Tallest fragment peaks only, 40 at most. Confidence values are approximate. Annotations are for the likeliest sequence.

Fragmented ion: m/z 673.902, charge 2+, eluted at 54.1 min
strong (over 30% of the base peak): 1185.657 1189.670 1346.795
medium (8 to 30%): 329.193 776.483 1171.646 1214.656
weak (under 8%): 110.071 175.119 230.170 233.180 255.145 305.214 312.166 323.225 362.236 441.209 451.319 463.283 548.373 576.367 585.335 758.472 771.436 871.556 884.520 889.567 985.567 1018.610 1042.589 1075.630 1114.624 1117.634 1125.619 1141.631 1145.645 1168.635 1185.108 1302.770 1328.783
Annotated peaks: 175.119 = y1, 255.145 = y2-NH3, 305.214 = cleaved tag, 312.166 = y3-NH3, 329.193 = y3, 362.236 = b1, 441.209 = y4-NH3, 463.283 = b2, 548.373 = a3, 576.367 = b3, 758.472 = b5-H2O, 771.436 = y7, 776.483 = b5, 871.556 = b6-H2O, 884.520 = y8, 889.567 = b6, 985.567 = y9, 1018.610 = b7, 1075.630 = b8, 1346.795 = parent
Proposed peptides:
- (tmtpro)-GTIVTIEGPR (confidence 99%)
Modifications: a TMTpro tag on the N-terminus; Molecular formula: C53[13C]7H104N14[15N]2O18; Calculated mass: 1345.7890 Da; Intensity explained: 41%; Cleavages seen: 8 of 9

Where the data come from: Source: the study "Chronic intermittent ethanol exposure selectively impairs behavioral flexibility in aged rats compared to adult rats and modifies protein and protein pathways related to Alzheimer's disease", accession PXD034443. This sample is of Rattus norvegicus origin. Experimental condition: material: hippocampus; time: aged (70 weeks old at start); tmt mix: ethanol gavage and water gavage rats; fraction: 2. The proteins were cleaved with trypsin. Data acquired on Q Exactive HF.